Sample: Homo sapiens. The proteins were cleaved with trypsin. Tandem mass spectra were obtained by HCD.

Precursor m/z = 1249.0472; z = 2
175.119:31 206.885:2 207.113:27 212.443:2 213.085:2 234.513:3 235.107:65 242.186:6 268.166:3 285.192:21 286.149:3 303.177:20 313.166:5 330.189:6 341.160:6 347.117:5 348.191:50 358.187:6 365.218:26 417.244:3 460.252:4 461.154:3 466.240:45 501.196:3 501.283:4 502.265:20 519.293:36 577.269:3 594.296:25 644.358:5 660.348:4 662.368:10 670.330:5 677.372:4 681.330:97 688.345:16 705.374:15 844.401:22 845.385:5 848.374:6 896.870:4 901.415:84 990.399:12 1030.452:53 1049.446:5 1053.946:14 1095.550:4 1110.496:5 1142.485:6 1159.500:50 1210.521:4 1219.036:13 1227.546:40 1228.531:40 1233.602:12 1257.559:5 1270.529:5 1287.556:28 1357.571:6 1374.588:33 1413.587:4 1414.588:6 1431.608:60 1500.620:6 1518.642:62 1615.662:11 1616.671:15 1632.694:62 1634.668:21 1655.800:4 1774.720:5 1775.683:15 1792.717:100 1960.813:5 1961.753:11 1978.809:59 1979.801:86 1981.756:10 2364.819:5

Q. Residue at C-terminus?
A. Arginine, i.e. R.

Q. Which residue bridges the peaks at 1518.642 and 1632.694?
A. The separation is 114.052, consistent with asparagine (N) at residue mass 114.043.

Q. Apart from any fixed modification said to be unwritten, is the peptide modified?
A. Yes (carbamylation on the N-terminus and carbamidomethylation on C6).

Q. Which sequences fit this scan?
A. [+43.0058]-SFIKWC[+57.0215]NSGSQEEGYSQYQR (0.98)

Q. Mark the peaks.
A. y(1) 175.119 | internal-IK 242.186 | y(2)-NH3 286.149 | y(2) 303.177 | internal-WC[+57.0215] 347.117 | y(3) 466.240 | b(4)-H2O 501.283 | b(4)-NH3 502.265 | b(4) 519.293 | y(4)-NH3 577.269 | y(4) 594.296 | a(5) 677.372 | y(5) 681.330 | b(5)-NH3 688.345 | b(5) 705.374 | y(6) 844.401 | b(6)-NH3 848.374 | y(15)²⁺ 896.870 | y(7) 901.415 | y(8) 1030.452 | b(8)-NH3 1049.446 | y(17)²⁺ 1053.946 | y(18)²⁺ 1110.496 | y(9)-NH3 1142.485 | y(9) 1159.500 | b(10) 1210.521 | y(10)-NH3 1270.529 | y(10) 1287.556 | y(11)-NH3 1357.571 | y(11) 1374.588 | y(12)-H2O 1413.587 | y(12)-NH3 1414.588 | y(12) 1431.608 | y(13)-H2O 1500.620 | y(13) 1518.642 | y(14)-NH3 1615.662 | y(14)-NH3 13C 1616.671 | y(14) 1632.694 | y(15)-H2O 1774.720 | y(15)-NH3 1775.683 | y(15) 1792.717 | y(16)-H2O 1960.813 | y(16)-NH3 1961.753 | y(16) 1978.809 | y(16) 13C 1979.801

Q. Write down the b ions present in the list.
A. b4, b5 and b10.